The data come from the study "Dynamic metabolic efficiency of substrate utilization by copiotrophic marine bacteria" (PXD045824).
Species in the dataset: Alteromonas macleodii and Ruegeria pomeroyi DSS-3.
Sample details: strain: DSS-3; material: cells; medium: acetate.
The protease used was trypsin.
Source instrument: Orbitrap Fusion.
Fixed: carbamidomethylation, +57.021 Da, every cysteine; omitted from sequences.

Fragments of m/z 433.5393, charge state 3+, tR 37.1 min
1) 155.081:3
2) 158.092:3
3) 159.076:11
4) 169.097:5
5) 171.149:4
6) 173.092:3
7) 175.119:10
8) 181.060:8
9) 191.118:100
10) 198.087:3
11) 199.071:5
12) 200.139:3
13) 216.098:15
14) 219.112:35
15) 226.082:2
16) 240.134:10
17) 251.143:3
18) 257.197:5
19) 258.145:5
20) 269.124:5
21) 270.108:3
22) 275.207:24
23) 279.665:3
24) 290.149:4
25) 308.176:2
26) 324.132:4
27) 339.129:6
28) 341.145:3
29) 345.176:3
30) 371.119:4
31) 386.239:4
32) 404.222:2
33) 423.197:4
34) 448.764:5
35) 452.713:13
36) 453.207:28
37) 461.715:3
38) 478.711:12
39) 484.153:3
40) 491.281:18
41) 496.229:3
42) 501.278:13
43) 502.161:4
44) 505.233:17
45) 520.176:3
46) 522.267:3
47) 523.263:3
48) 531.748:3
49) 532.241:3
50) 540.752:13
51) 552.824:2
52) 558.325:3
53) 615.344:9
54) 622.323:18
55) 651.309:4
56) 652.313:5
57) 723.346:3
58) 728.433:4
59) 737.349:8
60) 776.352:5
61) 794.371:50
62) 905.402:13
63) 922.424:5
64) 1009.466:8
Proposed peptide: AFASQGDMSEKK
Estimated probability: 99%
Competing matches: none close
Mods: none
Elemental formula: C54H87N15O20S
Calculated mass: 1297.5973 Da
Intensity explained: 70%
Cleavages seen: 8 of 11
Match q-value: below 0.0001
Residues whose order the peaks leave open: A1-F2, S9-E10
Assigned peaks:
a2+	191.118
y7+	794.371
b2+	219.112
y8-NH3++	453.207
y2+	275.207
y5+	622.323
y4+	491.281
internal SQ	216.098
y8-NH3+	905.402
y8-H2O++	452.713
y10++	540.752
internal AS	159.076
internal EK-H2O	240.134
y6+	737.349
y9+	1009.466
y2-H2O+	257.197
y8+	922.424
internal EK	258.145
y7-H2O+	776.352
y3-H2O+	386.239
b3+	290.149
y10-NH3++	532.241
y10-H2O++	531.748
internal SQ-H2O	198.087
y8++	461.715
internal SEK	345.176
y9-H2O++	496.229